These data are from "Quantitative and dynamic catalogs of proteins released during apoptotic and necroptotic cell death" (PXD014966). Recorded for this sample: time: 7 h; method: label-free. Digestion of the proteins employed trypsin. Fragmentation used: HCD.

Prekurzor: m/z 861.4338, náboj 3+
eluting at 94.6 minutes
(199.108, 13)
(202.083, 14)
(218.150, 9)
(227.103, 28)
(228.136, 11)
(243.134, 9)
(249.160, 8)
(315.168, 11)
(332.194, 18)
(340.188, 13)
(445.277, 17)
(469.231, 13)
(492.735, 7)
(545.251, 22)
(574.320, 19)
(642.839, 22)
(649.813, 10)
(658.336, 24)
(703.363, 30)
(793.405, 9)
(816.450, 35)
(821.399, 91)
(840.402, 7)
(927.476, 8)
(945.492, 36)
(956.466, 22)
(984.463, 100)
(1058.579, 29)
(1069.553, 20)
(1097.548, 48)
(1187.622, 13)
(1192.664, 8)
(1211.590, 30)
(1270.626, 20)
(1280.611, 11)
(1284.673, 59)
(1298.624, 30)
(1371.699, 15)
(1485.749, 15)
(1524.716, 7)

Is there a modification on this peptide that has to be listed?
Yes. To report: carbamidomethylation on C3.

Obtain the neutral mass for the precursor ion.
The expression (m/z − 1.00728) × 3 evaluates to 2581.280 Da.

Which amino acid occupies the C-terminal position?
Lysine, i.e. K.

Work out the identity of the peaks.
199.108 -> PE-CO internal, 202.083 -> NS internal, 218.150 -> y2, 227.103 -> PE internal, 228.136 -> IN internal, 243.134 -> EL internal, 315.168 -> y3-NH3, 332.194 -> y3, 340.188 -> PEL internal, 445.277 -> y4, 469.231 -> PELE internal, 492.735 -> b7^2+, 545.251 -> b4, 574.320 -> y5, 642.839 -> y11^2+, 649.813 -> b10^2+, 658.336 -> b5, 703.363 -> y6, 793.405 -> a6, 816.450 -> y7, 821.399 -> b6, 927.476 -> y8-H2O, 945.492 -> y8, 956.466 -> a7, 984.463 -> b7, 1058.579 -> y9, 1069.553 -> a8, 1097.548 -> b8, 1187.622 -> y10, 1211.590 -> b9, 1270.626 -> a10, 1280.611 -> b10-H2O, 1284.673 -> y11, 1298.624 -> b10, 1371.699 -> y12, 1485.749 -> y13, 1524.716 -> b12

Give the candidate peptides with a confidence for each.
{"RLC[Carbamidomethyl]DLYYINSPELELEELNAK": "almost certain, 99%"}

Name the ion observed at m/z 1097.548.
That peak, m/z 1097.548, is b8: the first 8 residues (RLCDLYYI), charge 1+.